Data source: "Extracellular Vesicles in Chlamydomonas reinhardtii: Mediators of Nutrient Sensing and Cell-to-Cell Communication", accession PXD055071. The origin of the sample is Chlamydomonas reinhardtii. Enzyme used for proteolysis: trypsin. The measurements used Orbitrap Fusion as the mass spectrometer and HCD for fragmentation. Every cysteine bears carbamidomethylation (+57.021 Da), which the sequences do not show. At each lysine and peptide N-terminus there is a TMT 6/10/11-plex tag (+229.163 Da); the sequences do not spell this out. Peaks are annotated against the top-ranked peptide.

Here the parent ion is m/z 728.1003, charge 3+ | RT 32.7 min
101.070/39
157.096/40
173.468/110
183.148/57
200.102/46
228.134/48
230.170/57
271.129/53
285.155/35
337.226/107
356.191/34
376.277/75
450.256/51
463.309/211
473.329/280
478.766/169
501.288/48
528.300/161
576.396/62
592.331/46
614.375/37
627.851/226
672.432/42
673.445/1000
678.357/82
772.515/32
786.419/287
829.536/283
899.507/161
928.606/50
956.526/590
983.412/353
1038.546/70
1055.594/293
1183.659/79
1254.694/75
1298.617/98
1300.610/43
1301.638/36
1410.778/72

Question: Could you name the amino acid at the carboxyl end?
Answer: Lysine [K].

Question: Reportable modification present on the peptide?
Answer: No, there is none to report.

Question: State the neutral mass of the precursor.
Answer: It comes to 2181.279 Da, via (m/z − 1.00728) × 3.

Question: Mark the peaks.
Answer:
- imm Q, 101.070
- int GV, 157.096
- int QA, 200.102
- int VQ, 228.134
- intact tag, 230.170
- int GVQ, 285.155
- y(4)^2, 337.226
- int GVQA, 356.191
- y(1), 376.277
- y(2), 463.309
- b(3), 501.288
- y(3), 576.396
- b(4), 614.375
- y(4), 673.445
- y(5), 772.515
- b(6), 786.419
- y(6), 829.536
- b(7), 899.507
- y(7), 928.606
- b(8), 956.526
- b(9), 1055.594
- b(10), 1183.659
- b(11), 1254.694
- b(13), 1410.778

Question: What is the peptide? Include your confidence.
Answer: VGDLGDLGVQAVGVPISK (confidence 99%)

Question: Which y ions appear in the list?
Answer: y1, y2, y3, y4, y5, y6 and y7.

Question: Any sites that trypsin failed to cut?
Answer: None.

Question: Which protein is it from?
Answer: Uncharacterized protein (CHLRE_06g251400v5, A8HYN3), residues 213 to 230.